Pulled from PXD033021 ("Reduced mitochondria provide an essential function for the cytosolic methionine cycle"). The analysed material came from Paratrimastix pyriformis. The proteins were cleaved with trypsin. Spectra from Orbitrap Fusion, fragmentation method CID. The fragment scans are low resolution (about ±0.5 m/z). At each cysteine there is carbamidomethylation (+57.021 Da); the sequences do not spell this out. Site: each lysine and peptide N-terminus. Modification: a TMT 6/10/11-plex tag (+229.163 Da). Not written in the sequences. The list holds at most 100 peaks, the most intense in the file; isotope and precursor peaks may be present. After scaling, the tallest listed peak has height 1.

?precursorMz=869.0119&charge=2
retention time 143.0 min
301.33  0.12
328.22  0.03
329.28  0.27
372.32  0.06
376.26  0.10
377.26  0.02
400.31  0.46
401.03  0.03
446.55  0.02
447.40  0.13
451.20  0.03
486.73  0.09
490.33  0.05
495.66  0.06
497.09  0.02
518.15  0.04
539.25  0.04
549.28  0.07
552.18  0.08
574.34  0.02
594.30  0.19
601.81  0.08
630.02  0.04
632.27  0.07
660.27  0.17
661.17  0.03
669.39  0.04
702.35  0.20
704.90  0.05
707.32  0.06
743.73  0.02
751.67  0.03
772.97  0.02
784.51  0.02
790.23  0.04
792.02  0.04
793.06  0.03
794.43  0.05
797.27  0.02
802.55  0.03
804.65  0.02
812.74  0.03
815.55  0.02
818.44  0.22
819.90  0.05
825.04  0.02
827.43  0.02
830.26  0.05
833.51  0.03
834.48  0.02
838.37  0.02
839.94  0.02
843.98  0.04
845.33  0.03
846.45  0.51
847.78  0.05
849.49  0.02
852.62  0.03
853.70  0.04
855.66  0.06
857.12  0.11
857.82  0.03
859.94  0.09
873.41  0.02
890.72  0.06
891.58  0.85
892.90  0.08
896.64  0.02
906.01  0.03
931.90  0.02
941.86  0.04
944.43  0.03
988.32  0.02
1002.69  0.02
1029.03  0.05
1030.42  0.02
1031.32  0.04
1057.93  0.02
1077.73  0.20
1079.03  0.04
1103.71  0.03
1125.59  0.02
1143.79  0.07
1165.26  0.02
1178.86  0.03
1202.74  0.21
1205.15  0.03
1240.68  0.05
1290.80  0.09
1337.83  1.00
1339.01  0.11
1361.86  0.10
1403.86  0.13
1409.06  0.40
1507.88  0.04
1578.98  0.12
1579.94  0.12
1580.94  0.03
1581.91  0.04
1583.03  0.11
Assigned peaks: 1337.83 is y9, 891.58 is y6, 846.45 is b5, 400.31 is b2, 1409.06 is y10, 329.28 is b1, 818.44 is a5, 1077.73 is y7, 594.30 is y3, 660.27 is b4, 447.40 is y2, 301.33 is a1, 1339.01 is y9+i, 1361.86 is b10, 376.26 is y1, 1290.80 is b9, 859.94 is precursor-H2O²⁺, 1143.79 is b8, 372.32 is a2, 794.43 is y5, 1240.68 is y8, 661.17 is b4+i, 1125.59 is b8-H2O, 377.26 is y1+i
Sequences that fit:
- VAPYWPSLFAK - almost certain
Molecular formula: C81[13C]8H131N15[15N]2O18
Theoretical neutral mass: 1736.0067 Da
Share of listed intensity explained: 60%
Cleavages seen: 9 of 10
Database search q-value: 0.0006
Taxon: Paratrimastix pyriformis
Observed mass: 1736.009 Da
Cleavage: one end was not made by the enzyme
Residues the ladder does not order: S7-L8